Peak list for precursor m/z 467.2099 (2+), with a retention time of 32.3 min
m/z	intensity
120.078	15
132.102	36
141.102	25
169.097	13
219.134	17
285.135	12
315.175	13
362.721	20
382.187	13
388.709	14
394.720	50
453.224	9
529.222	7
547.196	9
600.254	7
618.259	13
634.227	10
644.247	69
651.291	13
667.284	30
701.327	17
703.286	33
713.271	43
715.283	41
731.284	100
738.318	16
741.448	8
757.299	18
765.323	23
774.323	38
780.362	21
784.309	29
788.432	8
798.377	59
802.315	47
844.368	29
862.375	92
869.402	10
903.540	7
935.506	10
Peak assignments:
mz,ion
120.078,imm. F
132.102,y1
141.102,a2
169.097,b2
219.134,y2
382.187,int(PFH)
453.224,b4
529.222,int(PFHM(+15.99))
547.196,int(FHM(+15.99)D)
600.254,b5
618.259,y5
644.247,int(PFHM(+15.99)D)
651.291,b6-64
701.327,y6-64
715.283,b6
731.284,int(PFHM(+15.99)DS)
738.318,b7-64
765.323,y6
774.323,a7
784.309,b7-18
798.377,y7-64
802.315,b7
844.368,y7-18
862.375,y7
Best match: APFHM(+15.99)DSL, very high
PTMs: oxidation on M5
Elemental formula: C41H60N10O13S
Calculated mass: 932.4062 Da
Intensity explained: 71%
Cleavages seen: 7 of 7
Source protein: E3 ubiquitin-protein ligase TRIM38 (TRIM38, O00635)
Residues: 64-71
Stretches of unproven order: none

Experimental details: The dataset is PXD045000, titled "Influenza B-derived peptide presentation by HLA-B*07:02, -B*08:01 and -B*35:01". Biological source: Homo sapiens. Conditions of this sample: strain: C1R.B*07:02; material: B-lymphoblastoid cells; genotype: transfected with HLA-B*07:02; treatment: uninfected; extract: HLA class I peptides immunopurified with W6/32 antibody; fraction: pool 9. Sample preparation did not include digestion with a protease. Instrument | Q Exactive.